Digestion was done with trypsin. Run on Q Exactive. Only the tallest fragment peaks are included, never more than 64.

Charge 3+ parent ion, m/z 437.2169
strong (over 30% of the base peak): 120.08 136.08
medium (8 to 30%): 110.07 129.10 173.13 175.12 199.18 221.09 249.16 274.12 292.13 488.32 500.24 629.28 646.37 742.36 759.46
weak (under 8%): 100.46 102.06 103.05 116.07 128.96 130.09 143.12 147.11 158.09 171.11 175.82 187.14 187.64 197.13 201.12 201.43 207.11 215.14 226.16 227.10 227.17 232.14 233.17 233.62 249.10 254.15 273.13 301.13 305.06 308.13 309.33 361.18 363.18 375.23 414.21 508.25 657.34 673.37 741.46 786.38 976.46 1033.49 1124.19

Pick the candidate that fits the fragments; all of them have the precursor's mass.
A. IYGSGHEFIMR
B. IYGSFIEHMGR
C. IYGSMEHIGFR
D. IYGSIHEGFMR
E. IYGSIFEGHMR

Candidate B.

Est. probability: 0.99
Annotated peaks:
102.06  imm. E
110.07  imm. H
120.08  imm. F
136.08  imm. Y
158.09  y1-NH3
175.12  y1
221.09  internal YG
232.14  y2
249.16  a2
274.12  internal GSF-H2O
292.13  internal GSF
308.13  internal YGS
363.18  y3
500.24  y4
508.25  y9-H2O^2
629.28  y5
742.36  y6
976.46  y8
1033.49  y9